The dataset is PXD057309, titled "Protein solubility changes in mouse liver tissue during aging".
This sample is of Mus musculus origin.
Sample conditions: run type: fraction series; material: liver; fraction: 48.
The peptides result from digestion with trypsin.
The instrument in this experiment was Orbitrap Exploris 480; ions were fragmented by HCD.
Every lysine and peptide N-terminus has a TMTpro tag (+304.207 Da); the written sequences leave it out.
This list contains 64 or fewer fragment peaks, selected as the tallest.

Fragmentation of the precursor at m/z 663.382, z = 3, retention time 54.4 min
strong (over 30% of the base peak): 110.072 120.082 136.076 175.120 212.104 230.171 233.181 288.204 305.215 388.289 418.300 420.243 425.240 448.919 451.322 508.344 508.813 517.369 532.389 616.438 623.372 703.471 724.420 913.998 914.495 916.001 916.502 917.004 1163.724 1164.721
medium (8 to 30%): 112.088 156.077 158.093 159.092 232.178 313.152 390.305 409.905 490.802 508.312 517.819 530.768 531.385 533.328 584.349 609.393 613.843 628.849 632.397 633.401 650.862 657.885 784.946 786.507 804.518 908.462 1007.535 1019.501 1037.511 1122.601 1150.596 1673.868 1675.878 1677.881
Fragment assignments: y_1+ at 175.12; y_2+ at 288.20; y_7+ at 908.46; y_8+ at 1007.54; y_10++ at 784.95; b_1+ at 420.24; b_5++ at 584.35; b_6++ at 657.89; y_1-NH3+ at 158.09; immonium R-NH3 at 112.09; immonium F at 120.08; immonium W at 159.09; cleaved tag at 305.22
Top candidate: DKEVSFWAELR
Reliability: almost certain, 99%
Molecular formula: C79[13C]14H144N18[15N]4O25 | Theoretical neutral mass: 1987.1024 Da | Intensity explained: 22% | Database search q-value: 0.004 | Protein match: Carboxylesterase 1D (Ces1d, Q8VCT4) | Protein's organism: Mus musculus | Neutral mass: 1987.124 Da | Residues the ladder does not order: K2-E3, W7-E9